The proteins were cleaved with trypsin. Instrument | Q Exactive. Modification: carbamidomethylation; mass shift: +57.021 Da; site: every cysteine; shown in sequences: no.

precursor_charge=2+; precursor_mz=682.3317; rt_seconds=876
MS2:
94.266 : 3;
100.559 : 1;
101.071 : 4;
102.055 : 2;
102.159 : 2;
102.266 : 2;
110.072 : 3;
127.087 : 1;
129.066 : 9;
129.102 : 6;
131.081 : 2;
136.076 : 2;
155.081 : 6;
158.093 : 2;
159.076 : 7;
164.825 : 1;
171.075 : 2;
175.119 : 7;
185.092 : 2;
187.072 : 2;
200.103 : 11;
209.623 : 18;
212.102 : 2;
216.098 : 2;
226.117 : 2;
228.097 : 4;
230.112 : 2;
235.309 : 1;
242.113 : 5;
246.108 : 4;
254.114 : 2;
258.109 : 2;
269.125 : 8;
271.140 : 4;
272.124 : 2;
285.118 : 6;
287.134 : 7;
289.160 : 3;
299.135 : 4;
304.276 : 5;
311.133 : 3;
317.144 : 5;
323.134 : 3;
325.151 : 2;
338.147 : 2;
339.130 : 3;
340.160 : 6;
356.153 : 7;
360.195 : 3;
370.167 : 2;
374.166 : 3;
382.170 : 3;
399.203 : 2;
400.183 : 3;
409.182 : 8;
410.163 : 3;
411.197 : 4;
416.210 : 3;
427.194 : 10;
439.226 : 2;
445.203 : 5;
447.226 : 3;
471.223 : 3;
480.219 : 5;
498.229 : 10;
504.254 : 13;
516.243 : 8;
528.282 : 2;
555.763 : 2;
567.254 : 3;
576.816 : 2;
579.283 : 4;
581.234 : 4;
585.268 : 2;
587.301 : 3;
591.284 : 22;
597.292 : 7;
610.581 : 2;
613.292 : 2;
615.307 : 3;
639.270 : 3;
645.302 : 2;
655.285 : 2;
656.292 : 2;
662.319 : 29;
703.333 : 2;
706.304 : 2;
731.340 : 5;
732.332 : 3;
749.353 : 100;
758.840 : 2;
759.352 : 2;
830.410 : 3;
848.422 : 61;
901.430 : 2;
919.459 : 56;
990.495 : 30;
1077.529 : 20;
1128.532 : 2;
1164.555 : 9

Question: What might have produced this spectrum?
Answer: GAASSAAVSASGSANR (prob. 99%)

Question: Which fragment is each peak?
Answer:
101.071 → a2
129.066 → b2
131.081 → int. AS-CO
158.093 → y1-NH3
159.076 → int. AS
175.119 → y1
200.103 → b3
212.102 → int. AAS-H2O
216.098 → int. ASG
228.097 → int. ASS-H2O
230.112 → int. AAS
246.108 → int. ASS
269.125 → b4-H2O
287.134 → b4
289.160 → y2
317.144 → int. AASS
356.153 → b5-H2O
360.195 → y3
374.166 → b5
427.194 → b6-H2O
445.203 → b6
447.226 → y4
498.229 → b7-H2O
504.254 → y5
516.243 → b7
591.284 → y6
597.292 → b8-H2O
615.307 → b8
645.302 → y7-NH3
662.319 → y7
731.340 → y8-H2O
732.332 → y8-NH3
749.353 → y8
830.410 → y9-H2O
848.422 → y9
919.459 → y10
990.495 → y11
1077.529 → y12
1164.555 → y13

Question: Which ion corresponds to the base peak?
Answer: m/z 749.353 is identified as y8, representing the last 8 residues (SASGSANR), charge 1+.

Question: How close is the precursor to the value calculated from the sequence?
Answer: Since the calculated m/z is 682.3317, the error works out to +0.1 ppm.

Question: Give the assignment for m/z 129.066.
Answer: At m/z 129.066: b2, corresponding to the first 2 residues (GA), charge 1+.